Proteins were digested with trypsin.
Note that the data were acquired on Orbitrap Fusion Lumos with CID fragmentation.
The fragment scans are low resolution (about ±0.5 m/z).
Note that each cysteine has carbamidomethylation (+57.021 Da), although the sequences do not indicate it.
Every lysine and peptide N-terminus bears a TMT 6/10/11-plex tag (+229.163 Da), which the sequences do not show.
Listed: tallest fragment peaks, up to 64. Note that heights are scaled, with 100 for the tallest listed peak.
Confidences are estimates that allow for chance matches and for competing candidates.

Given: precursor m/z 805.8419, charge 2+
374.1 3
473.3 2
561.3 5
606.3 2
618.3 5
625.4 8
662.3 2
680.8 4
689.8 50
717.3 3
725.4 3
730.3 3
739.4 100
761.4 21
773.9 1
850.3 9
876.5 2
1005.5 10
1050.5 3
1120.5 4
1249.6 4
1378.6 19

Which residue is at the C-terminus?
Aspartate (D)

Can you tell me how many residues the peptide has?
12 residues.

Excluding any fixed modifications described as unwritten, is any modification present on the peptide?
No.

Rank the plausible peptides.
DSETVDEDEEVD - 0.99

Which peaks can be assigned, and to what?
473.3 = y4-H2O; 561.3 = b3; 606.3 = y5; 662.3 = b4; 717.3 = y6-H2O; 761.4 = b5; 850.3 = y7; 876.5 = b6; 1005.5 = b7; 1050.5 = y9; 1120.5 = b8; 1249.6 = b9; 1378.6 = b10

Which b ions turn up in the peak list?
b3, b4, b5, b6, b7, b8, b9 and b10.

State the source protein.
Protein RRP5 homolog (PDCD11, Q14690), residues 1009 to 1020.

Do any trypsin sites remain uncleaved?
No site was missed.

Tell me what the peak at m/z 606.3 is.
The ion observed at m/z 606.3 is y5. It represents the last 5 residues (DEEVD), charge 1+.